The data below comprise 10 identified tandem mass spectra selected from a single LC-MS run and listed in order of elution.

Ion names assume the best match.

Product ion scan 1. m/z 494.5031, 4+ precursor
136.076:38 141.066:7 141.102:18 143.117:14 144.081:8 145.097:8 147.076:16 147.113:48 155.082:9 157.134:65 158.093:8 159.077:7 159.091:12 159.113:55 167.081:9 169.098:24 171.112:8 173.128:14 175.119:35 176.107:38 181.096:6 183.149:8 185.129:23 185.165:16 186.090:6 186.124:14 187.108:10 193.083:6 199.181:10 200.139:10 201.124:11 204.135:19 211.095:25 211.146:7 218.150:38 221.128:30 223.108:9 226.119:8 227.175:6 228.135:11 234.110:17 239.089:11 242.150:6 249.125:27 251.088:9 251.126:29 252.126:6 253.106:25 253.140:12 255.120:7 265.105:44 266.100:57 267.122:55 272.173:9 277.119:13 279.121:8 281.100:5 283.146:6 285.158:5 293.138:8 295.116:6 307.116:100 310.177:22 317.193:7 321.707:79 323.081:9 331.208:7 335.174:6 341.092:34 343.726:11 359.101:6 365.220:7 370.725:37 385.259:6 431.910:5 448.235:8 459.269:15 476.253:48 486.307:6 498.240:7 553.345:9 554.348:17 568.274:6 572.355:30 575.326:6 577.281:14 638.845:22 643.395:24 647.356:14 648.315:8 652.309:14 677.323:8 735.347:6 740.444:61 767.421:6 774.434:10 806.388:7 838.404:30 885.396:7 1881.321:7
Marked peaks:
- 147.113: y1 +K
- 204.135: y2 +G
- 335.174: y3 +M
- 498.240: y4 +Y
- 885.396: y7 +SHY
- 568.274: y9++ +HL
- 185.129: b2 +AL
- 186.124: y2-H2O
- 187.108: y2-NH3
- 157.134: a2
- 136.076: immonium Y
Leading candidate: ALLANNKDHLSHYYMGK
Posterior probability: 0.90
Intensity explained: 13% | Observed mass: 1973.983 Da

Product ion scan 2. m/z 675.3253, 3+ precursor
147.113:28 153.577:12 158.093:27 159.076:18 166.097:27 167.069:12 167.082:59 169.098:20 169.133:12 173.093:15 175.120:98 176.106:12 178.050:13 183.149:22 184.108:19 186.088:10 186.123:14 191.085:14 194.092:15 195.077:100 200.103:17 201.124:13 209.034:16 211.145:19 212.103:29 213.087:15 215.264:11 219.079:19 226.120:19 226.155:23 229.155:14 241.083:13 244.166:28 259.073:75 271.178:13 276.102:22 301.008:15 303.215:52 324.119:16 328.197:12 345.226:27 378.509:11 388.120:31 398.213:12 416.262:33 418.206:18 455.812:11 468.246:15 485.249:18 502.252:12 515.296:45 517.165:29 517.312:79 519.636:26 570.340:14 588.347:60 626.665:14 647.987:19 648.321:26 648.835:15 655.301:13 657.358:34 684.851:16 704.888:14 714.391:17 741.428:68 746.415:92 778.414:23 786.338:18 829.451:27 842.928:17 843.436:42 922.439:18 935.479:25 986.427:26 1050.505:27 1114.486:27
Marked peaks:
- 175.120: y1 +R
- 345.226: y3 +GL
- 416.262: y4 +A
- 517.312: y5 +T
- 588.347: y6 +A
- 746.415: y8 +AS
- 276.102: b2 +QM[Oxidation]
- 158.093: y1-NH3
- 271.178: y2-NH3
- 328.197: y3-NH3
- 570.340: y6-H2O
- 829.451: y9-CH4SO
- 502.252: y10-H2O++
- 212.103: b2-CH4SO
- 259.073: b2-NH3
- 388.120: b3-NH3
- 517.165: b4-NH3
- 986.427: b8-NH3
- 1114.486: b9-NH3
- 485.249: RAEQ internal
Leading candidate: QM[Oxidation]EEIRAEQM[Oxidation]ASATAGLR
Posterior probability: 0.90
Intensity explained: 37% | Observed mass: 2022.954 Da

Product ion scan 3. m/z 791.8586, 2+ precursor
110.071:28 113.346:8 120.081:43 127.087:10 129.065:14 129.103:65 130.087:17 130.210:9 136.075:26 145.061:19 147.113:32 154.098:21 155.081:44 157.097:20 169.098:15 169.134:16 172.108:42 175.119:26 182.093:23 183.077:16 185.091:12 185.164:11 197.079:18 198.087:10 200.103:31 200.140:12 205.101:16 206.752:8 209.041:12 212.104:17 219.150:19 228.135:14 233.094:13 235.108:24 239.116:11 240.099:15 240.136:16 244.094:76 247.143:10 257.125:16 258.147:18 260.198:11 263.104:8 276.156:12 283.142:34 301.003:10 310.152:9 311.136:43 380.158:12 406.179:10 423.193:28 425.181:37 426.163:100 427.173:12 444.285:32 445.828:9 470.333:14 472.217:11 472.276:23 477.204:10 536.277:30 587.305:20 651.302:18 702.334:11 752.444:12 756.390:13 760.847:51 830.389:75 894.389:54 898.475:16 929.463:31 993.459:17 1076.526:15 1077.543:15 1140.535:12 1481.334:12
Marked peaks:
- 147.113: y1 +K
- 276.156: y2 +E
- 423.193: y3 +M[Oxidation]
- 536.277: y4 +L
- 651.302: y5 +D
- 894.389: y8 +GAD
- 993.459: y9 +V
- 1140.535: y10 +F
- 200.103: b2 +QA
- 257.125: b3 +G
- 129.103: y1-H2O
- 130.087: y1-NH3
- 258.147: y2-H2O
- 472.276: y4-CH4SO
- 587.305: y5-CH4SO
- 702.334: y6-CH4SO
- 830.389: y8-CH4SO
- 929.463: y9-CH4SO
- 1076.526: y10-CH4SO
- 182.093: b2-H2O
- 183.077: b2-NH3
- 239.116: b3-H2O
- 240.099: b3-NH3
- 310.152: b4-H2O
- 311.136: b4-NH3
- 425.181: b5-H2O
- 426.163: b5-NH3
- 172.108: a2
- 228.135: VGA internal
- 244.094: GAD internal
- 120.081: immonium F
Leading candidate: QAGADFVGADDLM[Oxidation]EK
Posterior probability: 0.99
Intensity explained: 56% | Observed mass: 1581.703 Da

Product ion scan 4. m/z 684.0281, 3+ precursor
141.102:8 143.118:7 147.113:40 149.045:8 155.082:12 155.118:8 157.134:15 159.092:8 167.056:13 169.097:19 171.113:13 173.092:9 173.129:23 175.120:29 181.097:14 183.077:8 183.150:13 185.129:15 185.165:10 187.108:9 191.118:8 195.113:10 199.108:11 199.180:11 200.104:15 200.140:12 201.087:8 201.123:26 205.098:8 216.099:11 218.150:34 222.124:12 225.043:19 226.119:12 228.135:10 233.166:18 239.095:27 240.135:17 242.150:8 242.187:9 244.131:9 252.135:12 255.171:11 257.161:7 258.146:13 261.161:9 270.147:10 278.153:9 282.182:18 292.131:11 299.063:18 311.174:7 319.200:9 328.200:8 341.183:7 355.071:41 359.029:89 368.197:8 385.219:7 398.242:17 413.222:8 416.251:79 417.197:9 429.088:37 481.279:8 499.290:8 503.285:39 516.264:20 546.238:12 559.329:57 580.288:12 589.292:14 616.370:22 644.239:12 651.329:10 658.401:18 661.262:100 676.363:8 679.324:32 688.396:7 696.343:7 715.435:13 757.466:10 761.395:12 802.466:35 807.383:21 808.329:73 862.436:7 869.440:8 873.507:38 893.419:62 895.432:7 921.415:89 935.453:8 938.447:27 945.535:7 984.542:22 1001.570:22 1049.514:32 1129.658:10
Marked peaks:
- 147.113: y1 +K
- 218.150: y2 +A
- 319.200: y3 +T
- 416.251: y4 +P
- 503.285: y5 +S
- 616.370: y6 +L
- 715.435: y7 +V
- 802.466: y8 +S
- 873.507: y9 +A
- 1001.570: y10 +Q
- 1129.658: y11 +K
- 417.197: b3 +RME
- 546.238: b4 +E
- 661.262: b5 +D
- 808.329: b6 +F
- 921.415: b7 +I
- 1049.514: b8 +K
- 589.292: b9++ +Q
- 200.140: y2-H2O
- 201.123: y2-NH3
- 398.242: y4-H2O
- 984.542: y10-NH3
- 644.239: b5-NH3
- 580.288: b9-H2O++
- 893.419: a7
- 240.135: ASV-H2O internal
- 252.135: PTA-H2O internal
- 258.146: ASV internal
- 270.147: PTA internal
- 328.200: KQA internal
Leading candidate: RMEEDFIKQASVLSPTAK
Posterior probability: 0.99
Intensity explained: 47% | Observed mass: 2049.062 Da

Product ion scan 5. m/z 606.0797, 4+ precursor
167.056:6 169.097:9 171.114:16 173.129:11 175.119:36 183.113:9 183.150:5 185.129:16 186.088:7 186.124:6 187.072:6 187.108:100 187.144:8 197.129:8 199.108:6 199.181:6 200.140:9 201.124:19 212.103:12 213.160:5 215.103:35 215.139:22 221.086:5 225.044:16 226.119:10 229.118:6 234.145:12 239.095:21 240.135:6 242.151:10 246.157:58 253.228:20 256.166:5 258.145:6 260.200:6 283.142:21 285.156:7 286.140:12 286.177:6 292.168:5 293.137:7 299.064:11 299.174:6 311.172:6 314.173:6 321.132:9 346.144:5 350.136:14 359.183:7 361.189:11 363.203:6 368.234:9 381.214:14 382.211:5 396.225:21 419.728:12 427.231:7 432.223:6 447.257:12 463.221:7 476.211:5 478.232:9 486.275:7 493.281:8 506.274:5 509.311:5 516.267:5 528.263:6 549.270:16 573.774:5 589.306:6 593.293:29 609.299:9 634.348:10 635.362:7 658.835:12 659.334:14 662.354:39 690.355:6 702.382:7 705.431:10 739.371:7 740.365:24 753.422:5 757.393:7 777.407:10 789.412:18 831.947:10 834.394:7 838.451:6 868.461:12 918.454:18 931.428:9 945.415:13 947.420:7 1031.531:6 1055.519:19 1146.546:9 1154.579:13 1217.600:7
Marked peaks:
- 175.119: y1 +R
- 246.157: y2 +A
- 361.189: y3 +D
- 476.211: y4 +D
- 702.382: y6 +LI
- 789.412: y7 +S
- 918.454: y8 +E
- 1055.519: y9 +H
- 528.263: y9++
- 1154.579: y10 +V
- 831.947: y16++
- 200.140: b2 +KA
- 363.203: b3 +Y
- 478.232: b4 +D
- 549.270: b5 +A
- 662.354: b6 +L
- 634.348: b13++
- 183.113: b2-NH3
- 838.451: b8-H2O
- 419.728: b8-H2O++
- 186.088: GGA internal
- 212.103: PGG internal
- 242.151: GAL internal
- 283.142: PGGA internal
- 299.174: GGAL internal
- 350.136: AYD internal
- 396.225: PGGAL internal
- 463.221: YDAL internal
- 493.281: PPGGAL internal
- 509.311: PGGALI internal
Leading candidate: KAYDALPPGGALIVHESLIDDAR
Posterior probability: 0.99
Intensity explained: 36% | Observed mass: 2420.290 Da

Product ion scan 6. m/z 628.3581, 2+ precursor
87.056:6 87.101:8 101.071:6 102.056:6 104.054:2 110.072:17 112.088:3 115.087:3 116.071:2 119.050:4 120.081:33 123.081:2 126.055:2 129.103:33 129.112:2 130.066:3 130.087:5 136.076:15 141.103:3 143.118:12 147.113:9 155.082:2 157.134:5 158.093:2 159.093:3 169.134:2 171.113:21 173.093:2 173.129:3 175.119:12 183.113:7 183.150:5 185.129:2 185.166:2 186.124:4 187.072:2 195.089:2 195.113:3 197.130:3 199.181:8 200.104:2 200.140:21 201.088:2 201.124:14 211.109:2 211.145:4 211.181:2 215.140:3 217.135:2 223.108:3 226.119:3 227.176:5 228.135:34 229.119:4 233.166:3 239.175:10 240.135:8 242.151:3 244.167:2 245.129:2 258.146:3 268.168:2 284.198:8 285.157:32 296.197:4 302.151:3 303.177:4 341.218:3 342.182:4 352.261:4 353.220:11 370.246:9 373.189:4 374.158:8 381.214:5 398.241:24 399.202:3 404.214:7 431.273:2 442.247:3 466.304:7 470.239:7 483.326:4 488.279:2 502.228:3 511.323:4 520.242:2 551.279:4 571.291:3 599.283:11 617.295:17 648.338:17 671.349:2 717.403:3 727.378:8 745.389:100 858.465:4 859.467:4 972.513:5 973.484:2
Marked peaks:
- 147.113: y1 +K
- 404.214: y4 +GAE
- 551.279: y5 +F
- 648.338: y6 +P
- 745.389: y7 +P
- 858.465: y8 +I
- 972.513: y9 +N
- 171.113: b2 +IG
- 284.198: b3 +I
- 398.241: b4 +N
- 511.323: b5 +I
- 129.103: y1-H2O
- 130.087: y1-NH3
- 258.146: y2-H2O
- 727.378: y7-H2O
- 381.214: b4-NH3
- 143.118: a2
- 370.246: a4
- 483.326: a5
- 285.157: GIN internal
- 302.151: PFG internal
- 341.218: INI internal
- 342.182: PPF internal
- 373.189: PFGA internal
- 399.202: PPFG internal
- 470.239: PPFGA internal
- 502.228: PFGAE internal
- 599.283: PPFGAE internal
- 87.056: immonium N
- 102.056: immonium E
- 120.081: immonium F
- 859.467: y8 13C
Leading candidate: IGINIPPFGAEK
Posterior probability: 0.99
Intensity explained: 54% | Observed mass: 1254.702 Da

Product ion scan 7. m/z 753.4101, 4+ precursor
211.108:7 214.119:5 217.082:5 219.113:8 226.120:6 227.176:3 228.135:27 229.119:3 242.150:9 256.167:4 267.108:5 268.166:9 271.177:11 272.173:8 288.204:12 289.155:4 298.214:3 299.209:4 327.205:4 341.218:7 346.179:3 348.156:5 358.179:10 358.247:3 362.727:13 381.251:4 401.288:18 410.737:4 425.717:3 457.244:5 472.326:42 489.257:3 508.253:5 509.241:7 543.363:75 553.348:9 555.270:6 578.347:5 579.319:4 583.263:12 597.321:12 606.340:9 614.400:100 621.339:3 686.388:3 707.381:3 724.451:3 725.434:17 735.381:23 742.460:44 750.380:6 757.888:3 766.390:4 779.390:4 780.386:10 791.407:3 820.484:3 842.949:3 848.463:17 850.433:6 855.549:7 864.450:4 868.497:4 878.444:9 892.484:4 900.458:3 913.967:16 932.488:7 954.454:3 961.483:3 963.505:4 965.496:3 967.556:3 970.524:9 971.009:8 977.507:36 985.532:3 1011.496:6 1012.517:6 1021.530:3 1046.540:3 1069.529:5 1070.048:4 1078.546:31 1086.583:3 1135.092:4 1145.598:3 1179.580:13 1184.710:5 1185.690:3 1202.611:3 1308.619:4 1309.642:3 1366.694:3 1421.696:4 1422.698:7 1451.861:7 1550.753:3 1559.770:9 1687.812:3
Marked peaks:
- 288.204: y2 +LR
- 401.288: y3 +I
- 472.326: y4 +A
- 543.363: y5 +A
- 614.400: y6 +A
- 742.460: y7 +Q
- 855.549: y8 +L
- 1184.710: y11 +LTD
- 1451.861: y14 +PVA
- 228.135: b2 +VQ
- 341.218: b3 +L
- 606.340: b5 +QH
- 735.381: b6 +E
- 848.463: b7 +I
- 977.507: b8 +E
- 489.257: b8++
- 1145.598: b10 +PA
- 1202.611: b11 +G
- 1422.698: b13 +YG
- 1559.770: b14 +H
- 780.386: b14++
- 878.444: b16++ +PV
- 913.967: b17++ +A
- 1078.546: b20++ +LTD
- 1135.092: b21++ +L
- 271.177: y2-NH3
- 725.434: y7-NH3
- 211.108: b2-NH3
- 1012.517: b19-NH3++
- 707.381: a6
- 214.119: AAA internal
- 217.082: TD internal
- 226.120: PAG internal
- 227.176: IL internal
- 229.119: DL internal
- 242.150: QL internal
- 256.167: AAI internal
- 267.108: HE internal
- 268.166: PVA internal
- 298.214: AIL internal
- 327.205: AAAI internal
- 381.251: PVAL internal
- 508.253: LQHE internal
- 509.241: HEIE internal
- 583.263: PAGYGH internal
Leading candidate: VQLQHEIEPAGYGHPVALTDLQAAAILR
Posterior probability: 0.99
Intensity explained: 71% | Observed mass: 3009.611 Da

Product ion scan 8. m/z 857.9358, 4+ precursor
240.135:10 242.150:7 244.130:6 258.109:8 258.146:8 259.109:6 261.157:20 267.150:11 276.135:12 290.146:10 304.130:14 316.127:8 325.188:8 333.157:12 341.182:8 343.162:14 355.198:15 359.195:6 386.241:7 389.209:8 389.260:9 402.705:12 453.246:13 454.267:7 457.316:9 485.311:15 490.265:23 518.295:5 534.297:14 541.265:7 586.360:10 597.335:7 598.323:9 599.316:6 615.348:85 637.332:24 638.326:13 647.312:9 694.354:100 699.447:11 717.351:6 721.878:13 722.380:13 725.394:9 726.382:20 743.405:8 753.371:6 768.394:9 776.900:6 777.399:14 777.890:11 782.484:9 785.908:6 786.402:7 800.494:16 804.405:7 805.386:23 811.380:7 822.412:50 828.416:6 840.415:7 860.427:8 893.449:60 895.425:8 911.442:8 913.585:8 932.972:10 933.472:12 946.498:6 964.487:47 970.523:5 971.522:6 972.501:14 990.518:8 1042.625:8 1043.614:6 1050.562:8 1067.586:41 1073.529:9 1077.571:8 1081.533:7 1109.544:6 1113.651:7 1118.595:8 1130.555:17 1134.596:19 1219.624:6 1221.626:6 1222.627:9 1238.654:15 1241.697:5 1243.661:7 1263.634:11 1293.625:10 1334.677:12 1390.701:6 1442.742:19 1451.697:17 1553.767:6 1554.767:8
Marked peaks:
- 261.157: y2 +NK
- 518.295: y4 +EK
- 615.348: y5 +P
- 743.405: y6 +Q
- 1067.586: y9 +PNL
- 534.297: y9++
- 1238.654: y11 +GN
- 1442.742: y13 +GF
- 721.878: y13++
- 785.908: y14++ +Q
- 932.972: y16++ +FF
- 911.442: b9
- 1109.544: b11 +PT
- 1222.627: b12 +L
- 1451.697: b14 +ND
- 244.130: y2-NH3
- 597.335: y5-H2O
- 598.323: y5-NH3
- 725.394: y6-H2O
- 726.382: y6-NH3
- 1050.562: y9-NH3
- 1221.626: y11-NH3
- 1553.767: y14-NH3
- 776.900: y14-H2O++
- 777.399: y14-NH3++
- 304.130: b3-H2O
- 717.351: b14-H2O++
- 325.188: PNL internal
- 333.157: FQG internal
- 343.162: LND internal
- 355.198: PEK internal
- 453.246: PNLQ internal
- 541.265: PTLND internal
- 722.380: y13++ 13C
- 933.472: y16++ 13C
- 1554.767: y14-NH3 13C
Leading candidate: ASYGTGFRAPTLNDLFFQGFGNPNLQPEKNK
Posterior probability: 0.99
Intensity explained: 37% | Observed mass: 3427.714 Da

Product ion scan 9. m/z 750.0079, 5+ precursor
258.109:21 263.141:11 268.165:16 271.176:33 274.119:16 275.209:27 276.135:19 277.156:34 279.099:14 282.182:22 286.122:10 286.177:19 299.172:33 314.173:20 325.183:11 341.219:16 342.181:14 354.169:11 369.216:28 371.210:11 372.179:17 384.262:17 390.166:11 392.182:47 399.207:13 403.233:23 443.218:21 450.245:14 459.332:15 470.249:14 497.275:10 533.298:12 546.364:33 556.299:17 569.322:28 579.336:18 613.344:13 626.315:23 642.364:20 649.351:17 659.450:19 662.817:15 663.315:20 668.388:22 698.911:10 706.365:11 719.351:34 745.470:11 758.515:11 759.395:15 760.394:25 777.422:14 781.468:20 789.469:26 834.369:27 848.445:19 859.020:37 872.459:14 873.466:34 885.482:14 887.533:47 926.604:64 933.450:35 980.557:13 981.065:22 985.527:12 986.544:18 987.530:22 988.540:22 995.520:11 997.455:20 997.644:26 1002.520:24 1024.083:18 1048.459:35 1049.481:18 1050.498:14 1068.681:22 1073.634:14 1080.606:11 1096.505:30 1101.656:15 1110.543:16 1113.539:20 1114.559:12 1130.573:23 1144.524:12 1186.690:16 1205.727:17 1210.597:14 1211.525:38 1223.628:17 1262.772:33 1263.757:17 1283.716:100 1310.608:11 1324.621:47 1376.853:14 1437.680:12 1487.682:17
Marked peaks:
- 275.209: y2 +KK
- 459.332: y4 +AI
- 546.364: y5 +S
- 659.450: y6 +I
- 758.515: y7 +V
- 926.604: y9 +PA
- 997.644: y10 +A
- 1068.681: y11 +A
- 1205.727: y12 +H
- 1262.772: y13 +G
- 859.020: y17++
- 887.533: y18++ +G
- 980.557: y19++ +W
- 1024.083: y20++ +S
- 1080.606: y21++ +L
- 277.156: b2 +LY
- 392.182: b3 +D
- 933.450: b8
- 1096.505: b9 +Y
- 1324.621: b11 +LD
- 662.817: b11++
- 1487.682: b12 +Y
- 268.165: PAV internal
- 286.122: GPM internal
- 399.207: GPMI internal
- 649.351: PMILGH internal
- 663.315: b11++ 13C
- 981.065: y19++ 13C
Leading candidate: LYDVDGNRYLDYVLSWGPMILGHAAPAVISAIKK
Posterior probability: 0.90
Intensity explained: 34% | Observed mass: 3745.003 Da

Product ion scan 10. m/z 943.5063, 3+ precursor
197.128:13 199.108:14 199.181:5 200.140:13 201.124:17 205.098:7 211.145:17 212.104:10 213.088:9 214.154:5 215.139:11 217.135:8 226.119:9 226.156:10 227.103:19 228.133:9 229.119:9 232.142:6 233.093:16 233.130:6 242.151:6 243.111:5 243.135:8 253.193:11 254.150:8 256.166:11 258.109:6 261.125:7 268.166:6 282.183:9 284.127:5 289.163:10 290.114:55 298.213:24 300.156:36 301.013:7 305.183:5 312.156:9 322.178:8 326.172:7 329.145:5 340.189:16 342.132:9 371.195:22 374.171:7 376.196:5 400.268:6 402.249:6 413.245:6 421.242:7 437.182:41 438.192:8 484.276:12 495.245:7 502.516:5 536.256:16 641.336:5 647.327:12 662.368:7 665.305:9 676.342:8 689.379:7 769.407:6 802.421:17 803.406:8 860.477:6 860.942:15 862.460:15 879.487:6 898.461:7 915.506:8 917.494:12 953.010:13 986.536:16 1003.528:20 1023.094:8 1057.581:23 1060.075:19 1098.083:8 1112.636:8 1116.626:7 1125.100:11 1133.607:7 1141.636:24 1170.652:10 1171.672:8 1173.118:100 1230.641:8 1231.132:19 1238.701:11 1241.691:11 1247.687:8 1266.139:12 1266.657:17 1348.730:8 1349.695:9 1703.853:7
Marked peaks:
- 232.142: y2 +GR
- 647.327: y6
- 860.942: y15++
- 917.494: y16++ +L
- 953.010: y17++ +A
- 1003.528: y18++ +T
- 1060.075: y19++ +L
- 1173.118: y21++ +PE
- 1230.641: y22++ +D
- 1266.139: y23++ +A
- 298.213: b3 +IAI
- 484.276: b5 +AD
- 1703.853: y15-NH3
- 1349.695: y25-NH3++
- 242.151: ALG internal
- 256.166: AIA internal
- 284.127: ADP internal
- 300.156: IAD internal
- 322.178: PEL-H2O internal
- 340.189: PEL internal
- 342.132: DPE internal
- 371.195: AIAD internal
- 1231.132: y22++ 13C
Leading candidate: IAIADPELTALGQETIRFLEAASWGR
Posterior probability: 0.90
Intensity explained: 34% | Observed mass: 2827.497 Da

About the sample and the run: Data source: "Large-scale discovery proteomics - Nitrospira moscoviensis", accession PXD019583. Sample: Nitrospira moscoviensis. Sample conditions: strain: M-1; genome: NZ_CP011801.1; material: cells; medium: NOB mineral salts medium with nitrite; setting: membrane bioreactor, steady state; extract: membrane protein fraction (DDM solubilised). Peptides were generated by digestion with trypsin. Note that the instrument was Q Exactive.